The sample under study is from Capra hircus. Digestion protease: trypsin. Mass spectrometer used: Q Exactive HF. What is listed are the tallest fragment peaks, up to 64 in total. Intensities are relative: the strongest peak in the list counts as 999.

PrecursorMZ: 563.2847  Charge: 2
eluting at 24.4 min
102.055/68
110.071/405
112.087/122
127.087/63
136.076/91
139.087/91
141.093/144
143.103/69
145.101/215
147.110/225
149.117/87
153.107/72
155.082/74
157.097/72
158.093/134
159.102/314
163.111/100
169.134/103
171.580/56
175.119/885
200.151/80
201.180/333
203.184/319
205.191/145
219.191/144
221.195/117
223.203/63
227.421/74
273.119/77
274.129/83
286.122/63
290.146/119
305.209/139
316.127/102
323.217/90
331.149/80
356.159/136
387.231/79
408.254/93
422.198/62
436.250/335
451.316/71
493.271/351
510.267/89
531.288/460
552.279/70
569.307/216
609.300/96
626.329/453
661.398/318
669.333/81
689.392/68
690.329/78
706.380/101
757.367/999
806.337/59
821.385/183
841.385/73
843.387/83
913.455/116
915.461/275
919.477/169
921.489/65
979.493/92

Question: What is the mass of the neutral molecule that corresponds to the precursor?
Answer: 1124.555 Da; that is (m/z − 1.00728) times 2.

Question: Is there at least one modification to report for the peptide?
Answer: Yes. The peptide carries the following: an iTRAQ 8-plex tag on the N-terminus and oxidation on M5.

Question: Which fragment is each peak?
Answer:
| m/z | ion |
|---|---|
| 112.087 | imm(R-17) |
| 158.093 | y1-17 |
| 175.119 | y1 |
| 273.119 | y2-17 |
| 290.146 | y2 |
| 408.254 | a1 |
| 436.250 | b1 |
| 493.271 | b2 |
| 531.288 | prec-64(2+) |
| 661.398 | a4 |
| 689.392 | b4 |
| 690.329 | y6 |

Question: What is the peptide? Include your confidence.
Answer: (+304.21)-MGPVM(+15.99)DR
Reliability: 0.98

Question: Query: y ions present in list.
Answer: y1, y2 and y6.

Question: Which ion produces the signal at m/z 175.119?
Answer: The peak at m/z 175.119 belongs to y1, i.e. the last residue (R), charge 1+.